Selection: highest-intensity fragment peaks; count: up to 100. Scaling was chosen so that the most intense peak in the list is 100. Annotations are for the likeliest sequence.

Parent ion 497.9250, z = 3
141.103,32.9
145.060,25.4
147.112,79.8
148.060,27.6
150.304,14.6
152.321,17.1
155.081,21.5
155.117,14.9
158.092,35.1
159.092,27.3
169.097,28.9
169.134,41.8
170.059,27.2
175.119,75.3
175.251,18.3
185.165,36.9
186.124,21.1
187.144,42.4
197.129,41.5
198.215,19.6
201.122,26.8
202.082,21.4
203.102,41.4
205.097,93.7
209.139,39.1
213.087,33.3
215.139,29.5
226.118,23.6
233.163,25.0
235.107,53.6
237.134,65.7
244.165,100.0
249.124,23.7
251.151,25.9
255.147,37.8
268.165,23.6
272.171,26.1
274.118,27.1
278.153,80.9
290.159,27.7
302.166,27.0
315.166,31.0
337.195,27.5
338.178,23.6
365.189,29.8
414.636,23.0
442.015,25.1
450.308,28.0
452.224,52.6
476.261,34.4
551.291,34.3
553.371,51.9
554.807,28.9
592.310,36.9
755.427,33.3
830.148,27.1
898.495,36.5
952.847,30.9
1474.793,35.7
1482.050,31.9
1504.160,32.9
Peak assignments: b2 at 145.060; y1 at 147.112; b3 at 202.082; y2 at 278.153; b4 at 315.166; b5 at 452.224; b6 at 551.291; y5 at 592.310
Proposed peptides:
* SGGIHVTTFNSIMK (confident)
Chemical formula: C65H106N18O20S
Theoretical neutral mass: 1490.7551 Da
Precursor mass error: -1.3 ppm
Matched intensity: 17%
Cleavages seen: 8 of 13
Protein's organism: Madurella mycetomatis
Neutral mass: 1490.753 Da
Cleavage: one end was not made by the enzyme
Order not shown by the fragments: S1-G2, T7-F9, N10-I12

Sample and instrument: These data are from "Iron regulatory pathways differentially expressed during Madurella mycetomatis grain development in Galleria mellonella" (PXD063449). This sample is of Madurella mycetomatis origin. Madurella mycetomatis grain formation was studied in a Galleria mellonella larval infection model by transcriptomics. Conditions of this sample: strain: MM55; material: mycelia; treatment: iron limitation; time: 7 days; medium: iron-deplete yeast nitrogen base with glucose and glutamine, pH 6.5; extract: SDS lysate, FASP tryptic digest. Protein digestion was performed with trypsin. The peptide ions were fragmented by HCD; the mass spectrometer was Q Exactive.